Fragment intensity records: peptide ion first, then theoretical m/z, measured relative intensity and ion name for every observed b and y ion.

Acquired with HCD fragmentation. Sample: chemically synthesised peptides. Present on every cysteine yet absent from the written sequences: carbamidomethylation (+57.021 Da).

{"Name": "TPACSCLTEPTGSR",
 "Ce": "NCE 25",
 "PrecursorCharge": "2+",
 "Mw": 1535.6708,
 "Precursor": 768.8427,
 "moz": [175.119,199.108,262.151,270.145,319.172,420.220,430.175,517.208,517.273,634.274,646.315,669.792,677.238,718.319,747.363,790.322,860.447,891.370,1107.510,1218.513,1267.541,1338.578,1362.566],
 "abundance": [6.0,24.0,2.0,29.0,9.0,4.0,31.0,8.0,100.0,9.0,37.0,20.0,9.0,95.0,64.0,25.0,27.0,11.0,52.0,2.0,30.0,21.0,2.0],
 "label": ["y1","b2","y2","b3","y3","y4","b4","b5","y5","y11^2","y6","y12^2","b6","y13^2","y7","b7","y8","b8","y10","b11","y11","y12","b13"]}

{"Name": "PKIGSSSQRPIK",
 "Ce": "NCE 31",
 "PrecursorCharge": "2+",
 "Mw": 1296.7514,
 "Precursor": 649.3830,
 "moz": [147.113,226.155,339.239,357.250,396.261,471.262,483.293,513.351,536.809,576.330,600.857,728.441,815.473,902.505,941.516,959.527,1072.611,1200.706],
 "abundance": [4.0,81.0,46.0,11.0,3.0,3.0,5.0,4.0,47.0,21.0,58.0,6.0,18.0,17.0,11.0,90.0,100.0,4.0],
 "label": ["y1","b2","b3","y3","b4","b9^2","b5","y4","y10^2","b11^2","y11^2","y6","y7","y8","b9","y9","y10","y11"]}

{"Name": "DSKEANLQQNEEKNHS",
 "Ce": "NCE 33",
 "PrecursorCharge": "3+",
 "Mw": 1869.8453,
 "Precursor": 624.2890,
 "moz": [106.050,203.066,243.109,243.127,307.648,323.146,331.161,379.688,429.191,443.717,460.204,485.247,493.220,507.746,531.241,564.768,613.792,614.289,645.284,670.813,706.332,743.332,757.858,758.368,770.853,814.879,834.900,857.375,886.427,985.433,1014.485,1113.492],
 "abundance": [7.0,18.0,37.0,2.0,3.0,16.0,14.0,25.0,16.0,13.0,39.0,23.0,16.0,6.0,40.0,3.0,25.0,51.0,100.0,27.0,58.0,31.0,4.0,47.0,73.0,12.0,18.0,63.0,18.0,31.0,5.0,10.0],
 "label": ["y1","b2","y2","y4^2","y5^2","b6^2","b3","b7^2","y7^2","b8^2","b4","y4","y8^2","b9^2","b5","b10^2","y10^2","y5","b6","y11^2","y12^2","y6","b13^2","b7","y13^2","b14^2","y14^2","y7","b8","y8","b9","y9"]}

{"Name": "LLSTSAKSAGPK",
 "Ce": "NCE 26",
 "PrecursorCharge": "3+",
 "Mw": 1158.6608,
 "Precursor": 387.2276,
 "moz": [227.175,244.166,301.187,329.698,372.224,373.214,423.738,459.256,467.254,523.796,587.351,658.388,745.420,846.468,933.500],
 "abundance": [8.0,3.0,3.0,1.0,1.0,18.0,17.0,9.0,100.0,47.0,9.0,10.0,26.0,8.0,3.0],
 "label": ["b2","y2","y3","y7^2","y4","y8^2","y9^2","y5","y10^2","y11^2","y6","y7","y8","y9","y10"]}

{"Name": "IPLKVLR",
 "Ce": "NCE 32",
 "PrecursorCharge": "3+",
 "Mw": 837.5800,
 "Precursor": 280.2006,
 "moz": [175.119,211.144,258.187,288.203,387.271,515.366,628.450],
 "abundance": [73.0,10.0,3.0,24.0,54.0,100.0,67.0],
 "label": ["y1","b2","y4^2","y2","y3","y4","y5"]}

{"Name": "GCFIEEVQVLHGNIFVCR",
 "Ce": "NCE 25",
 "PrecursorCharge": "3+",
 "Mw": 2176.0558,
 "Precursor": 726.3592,
 "moz": [175.119,218.059,335.150,365.128,434.218,478.212,501.751,558.293,581.286,607.254,607.827,671.856,694.370,721.390,736.297,785.912,808.413,850.433,865.435,906.975,980.509,1002.494,1115.578,1214.646,1342.705],
 "abundance": [1.0,43.0,2.0,36.0,2.0,8.0,8.0,5.0,5.0,2.0,7.0,12.0,2.0,19.0,2.0,32.0,2.0,100.0,10.0,71.0,76.0,11.0,7.0,3.0,3.0],
 "label": ["y1","b2","y2","b3","y3","b4","y8^2","y9^2","y4","b5","y10^2","y11^2","y5","y12^2","b6","y13^2","y6","y14^2","y7","y15^2","y16^2","y8","y9","y10","y11"]}

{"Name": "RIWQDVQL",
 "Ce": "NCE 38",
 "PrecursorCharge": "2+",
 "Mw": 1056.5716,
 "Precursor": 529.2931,
 "moz": [132.102,260.160,270.192,292.669,456.272,584.330,699.357,798.426,926.484],
 "abundance": [11.0,6.0,7.0,2.0,8.0,8.0,100.0,11.0,4.0],
 "label": ["y1","y2","b2","b4^2","b3","b4","b5","b6","b7"]}

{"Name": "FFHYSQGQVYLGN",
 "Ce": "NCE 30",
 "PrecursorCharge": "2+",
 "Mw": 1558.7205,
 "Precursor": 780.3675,
 "moz": [133.061,190.082,303.166,466.230,498.222,547.756,629.288,682.298,714.341,810.357,867.378,995.437,1094.505,1257.569,1370.653],
 "abundance": [37.0,42.0,31.0,16.0,26.0,30.0,4.0,21.0,6.0,22.0,12.0,77.0,100.0,47.0,10.0],
 "label": ["y1","y2","y3","y4","b8^2","b9^2","b10^2","b5","b12^2","b6","b7","b8","b9","b10","b11"]}

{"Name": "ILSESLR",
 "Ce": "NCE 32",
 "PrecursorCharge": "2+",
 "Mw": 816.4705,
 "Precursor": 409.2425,
 "moz": [175.119,227.175,288.203,375.235,504.278,591.310,704.394],
 "abundance": [13.0,8.0,3.0,12.0,6.0,100.0,32.0],
 "label": ["y1","b2","y2","y3","y4","y5","y6"]}

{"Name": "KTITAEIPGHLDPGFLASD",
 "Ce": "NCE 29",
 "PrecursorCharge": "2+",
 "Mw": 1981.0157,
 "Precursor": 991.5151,
 "moz": [221.077,230.150,292.114,343.234,405.198,444.282,515.319,524.793,552.266,581.335,638.848,644.361,687.375,706.341,715.886,757.445,789.420,821.368,845.962,854.498,881.480,911.520,924.996,934.452,1048.579,1071.510,1128.532,1161.663,1225.585,1276.690,1338.669,1430.764,1467.711,1538.749],
 "abundance": [9.0,7.0,3.0,10.0,5.0,7.0,13.0,4.0,2.0,3.0,21.0,30.0,1.0,100.0,15.0,81.0,51.0,17.0,39.0,3.0,34.0,4.0,9.0,20.0,10.0,5.0,3.0,13.0,51.0,40.0,5.0,2.0,2.0,1.0],
 "label": ["y2","b2","y3","b3","y4","b4","b5","b10^2","y5","b11^2","b12^2","b6","b13^2","y7","b14^2","b7","b15^2","y8","b16^2","b8","b17^2","b9","b18^2","y9","b10","y10","y11","b11","y12","b12","y13","b14","y14","y15"]}

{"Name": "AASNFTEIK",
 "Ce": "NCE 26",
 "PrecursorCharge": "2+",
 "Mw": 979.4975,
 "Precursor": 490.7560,
 "moz": [143.081,147.113,230.114,260.197,344.156,376.203,389.239,419.719,455.237,490.287,637.356,721.315,751.398,834.399,838.430,909.468],
 "abundance": [50.0,20.0,11.0,21.0,3.0,2.0,6.0,8.0,9.0,45.0,49.0,1.0,33.0,1.0,100.0,11.0],
 "label": ["b2","y1","b3","y2","b4","y6^2","y3","y7^2","y8^2","y4","y5","b7","y6","b8","y7","y8"]}

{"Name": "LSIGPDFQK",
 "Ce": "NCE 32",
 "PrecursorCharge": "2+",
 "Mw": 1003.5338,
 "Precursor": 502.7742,
 "moz": [147.113,201.123,275.171,317.663,346.174,371.229,402.716,422.240,446.232,537.267,634.320,691.341,804.425,891.457],
 "abundance": [15.0,33.0,10.0,21.0,4.0,2.0,5.0,18.0,2.0,6.0,38.0,100.0,33.0,29.0],
 "label": ["y1","b2","y2","y5^2","y6^2","b4","y7^2","y3","y8^2","y4","y5","y6","y7","y8"]}

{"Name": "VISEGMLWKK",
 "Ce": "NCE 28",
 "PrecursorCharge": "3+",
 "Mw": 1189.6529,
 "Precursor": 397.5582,
 "moz": [147.113,213.160,275.208,287.689,353.209,381.720,446.241,461.287,486.256,489.758,546.299,574.371,705.412,762.433,891.476,978.508],
 "abundance": [25.0,18.0,26.0,2.0,3.0,14.0,8.0,28.0,2.0,85.0,21.0,28.0,10.0,100.0,20.0,33.0],
 "label": ["y1","b2","y2","y4^2","y5^2","y6^2","y7^2","y3","b5","y8^2","y9^2","y4","y5","y6","y7","y8"]}

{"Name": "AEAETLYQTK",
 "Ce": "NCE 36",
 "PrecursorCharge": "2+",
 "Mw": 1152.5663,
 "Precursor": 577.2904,
 "moz": [147.113,201.087,248.160,272.124,376.219,377.211,401.167,539.282,652.366,753.414,882.457,953.494],
 "abundance": [5.0,100.0,21.0,16.0,17.0,2.0,2.0,41.0,18.0,34.0,15.0,33.0],
 "label": ["y1","b2","y2","b3","y3","y6^2","b4","y4","y5","y6","y7","y8"]}